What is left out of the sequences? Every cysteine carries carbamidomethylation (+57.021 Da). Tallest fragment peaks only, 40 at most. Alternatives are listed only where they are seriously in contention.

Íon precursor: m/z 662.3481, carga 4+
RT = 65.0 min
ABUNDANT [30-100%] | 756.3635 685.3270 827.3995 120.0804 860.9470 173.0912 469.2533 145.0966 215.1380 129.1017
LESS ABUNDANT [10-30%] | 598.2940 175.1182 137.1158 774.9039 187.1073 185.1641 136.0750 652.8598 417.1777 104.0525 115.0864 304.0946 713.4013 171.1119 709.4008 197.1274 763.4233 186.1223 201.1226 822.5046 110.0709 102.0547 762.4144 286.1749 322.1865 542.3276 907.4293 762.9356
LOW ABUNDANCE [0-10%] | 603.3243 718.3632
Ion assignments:
175.12: y1
322.19: y2
469.25: y3
598.29: y4
685.33: y5
756.36: y6
827.40: y7
173.09: b2
286.17: b3
542.33: b6
762.41: b8
603.32: b12++
652.86: b13++
709.40: b14++
860.95: b17++
145.10: a2
171.11: internal IG
186.12: internal GK
304.09: internal GMD
417.18: internal IGMD
102.05: E immonium
104.05: M immonium
120.08: F immonium
136.08: Y immonium
Putative IDs:
1. TAIGKAGYTDKVVIGMDVAASEFFR (confidence 0.90)
Elemental formula: C119H188N30O36S
Protein match: Alpha-enolase (ENO1, P06733)
Order not fixed by the main ion series: T1-A2, G4-A6, G7-Y8, T9-V12, G15-D17

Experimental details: The specimen is from Homo sapiens. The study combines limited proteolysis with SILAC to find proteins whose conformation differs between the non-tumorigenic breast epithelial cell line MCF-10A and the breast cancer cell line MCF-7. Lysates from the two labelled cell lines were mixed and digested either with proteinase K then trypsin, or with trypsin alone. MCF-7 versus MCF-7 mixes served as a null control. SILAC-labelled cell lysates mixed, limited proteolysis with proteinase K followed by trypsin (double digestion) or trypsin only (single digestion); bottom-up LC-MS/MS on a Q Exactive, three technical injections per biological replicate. Proteolytic enzyme: trypsin. Fragmentation = HCD.